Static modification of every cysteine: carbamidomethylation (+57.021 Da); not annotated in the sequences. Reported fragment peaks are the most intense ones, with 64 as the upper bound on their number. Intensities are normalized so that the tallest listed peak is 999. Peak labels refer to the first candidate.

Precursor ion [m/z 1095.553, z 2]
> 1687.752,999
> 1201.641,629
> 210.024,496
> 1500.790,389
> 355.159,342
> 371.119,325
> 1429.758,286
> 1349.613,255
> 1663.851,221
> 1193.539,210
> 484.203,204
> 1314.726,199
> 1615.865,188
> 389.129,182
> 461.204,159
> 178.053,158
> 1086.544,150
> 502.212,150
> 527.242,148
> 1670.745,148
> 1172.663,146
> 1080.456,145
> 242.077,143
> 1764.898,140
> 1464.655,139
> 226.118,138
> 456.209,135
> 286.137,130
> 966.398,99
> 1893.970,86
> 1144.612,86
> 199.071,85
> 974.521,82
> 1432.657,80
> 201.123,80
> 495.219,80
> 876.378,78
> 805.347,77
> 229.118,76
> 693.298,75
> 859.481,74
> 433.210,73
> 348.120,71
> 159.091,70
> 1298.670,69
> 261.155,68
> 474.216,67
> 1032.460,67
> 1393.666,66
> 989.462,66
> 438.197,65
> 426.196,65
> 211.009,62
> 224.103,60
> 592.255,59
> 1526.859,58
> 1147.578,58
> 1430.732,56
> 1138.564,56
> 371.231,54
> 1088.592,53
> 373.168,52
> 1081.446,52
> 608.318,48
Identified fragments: {"859.481": "y7", "974.521": "y8 +D", "1144.612": "y10 +GL", "1201.641": "y11 +G", "1314.726": "y12 +I", "1429.758": "y13 +D", "1500.790": "y14 +A", "1663.851": "y15 +Y", "1764.898": "y16 +T", "1893.970": "y17 +E", "426.196": "b4", "527.242": "b5 +T", "876.378": "b8 +YAD", "989.462": "b9 +I", "1432.657": "b14", "371.231": "y3-18", "1086.544": "parent-18^2", "355.159": "int. PQE", "456.209": "int. PQET"}
First choice: APQETYADIGGLDTQIQEIK
How sure: 0.99
Mods: none | Formula: C95H152N24O35 | Calculated mass: 2189.0852 Da | Share of listed intensity explained: 35% | Bond coverage: 11 of 19 | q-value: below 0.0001 | Protein's organism: Drosophila melanogaster | Residues the ladder does not order: A1-Q3, G11-L12, Q15-K20

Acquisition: Species: Drosophila melanogaster. Anti-Myc µMACS immunoprecipitation from whole larval lysate, SDS elution, trypsin digestion, nanoLC-MS/MS on EASY-nLC 1000 with Q Exactive Plus; Mascot/Proline identification, spectral-count quantification with an edgeR negative-binomial test. Sample details: material: whole larvae lysate; extract: anti-Myc immunoprecipitation. Protein cleavage by trypsin.